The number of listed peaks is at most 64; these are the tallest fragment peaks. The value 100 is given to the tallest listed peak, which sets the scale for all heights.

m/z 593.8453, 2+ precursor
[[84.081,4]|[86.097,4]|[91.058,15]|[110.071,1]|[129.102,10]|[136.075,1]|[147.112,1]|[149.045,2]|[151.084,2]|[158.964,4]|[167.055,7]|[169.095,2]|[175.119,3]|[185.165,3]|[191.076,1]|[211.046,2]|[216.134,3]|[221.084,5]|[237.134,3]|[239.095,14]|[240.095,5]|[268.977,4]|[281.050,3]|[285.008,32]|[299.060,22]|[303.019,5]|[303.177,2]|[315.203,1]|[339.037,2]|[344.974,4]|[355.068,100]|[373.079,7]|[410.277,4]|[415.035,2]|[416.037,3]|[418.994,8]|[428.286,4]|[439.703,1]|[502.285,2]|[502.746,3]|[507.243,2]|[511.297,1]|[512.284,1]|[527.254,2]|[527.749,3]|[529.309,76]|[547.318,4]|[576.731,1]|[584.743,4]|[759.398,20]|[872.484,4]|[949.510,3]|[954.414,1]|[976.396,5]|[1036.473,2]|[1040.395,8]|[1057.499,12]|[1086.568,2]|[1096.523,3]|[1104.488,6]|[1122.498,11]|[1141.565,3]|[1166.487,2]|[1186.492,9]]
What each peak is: y5-H2O = 529.31, y7 = 759.40, b4 = 428.29, y8 = 872.48, imm(K-NH3) = 84.08, y5 = 547.32, imm(L/I) = 86.10, b4-H2O = 410.28, y1 = 175.12, b2-H2O = 169.10, b3 = 315.20
Proposed peptide: VSKLPDGTTLR
Confidence in the match: high, 90%
Lower-ranked matches: none close
Modified residues: none; Formula: C51H91N15O17; Intensity explained: 26%; Measured neutral mass: 1185.676 Da; Residues whose order the peaks leave open: V1-K3, P5-D6, G7-L10

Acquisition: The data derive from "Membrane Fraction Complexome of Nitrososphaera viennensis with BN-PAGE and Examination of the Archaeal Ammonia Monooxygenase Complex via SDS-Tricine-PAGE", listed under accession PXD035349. Sample species: Nitrososphaera viennensis EN76. Conditions of this sample: strain: EN76; material: membrane fraction; medium: freshwater medium with ammonium chloride and pyruvate; setting: continuous bioreactor culture; extract: n-dodecyl-beta-D-maltoside solubilised membrane proteins, gel bands. The peptides result from digestion with trypsin. Instrument = Q Exactive HF. Fragment m/z values are singly charged equivalents where a charge could be assigned, and as recorded otherwise.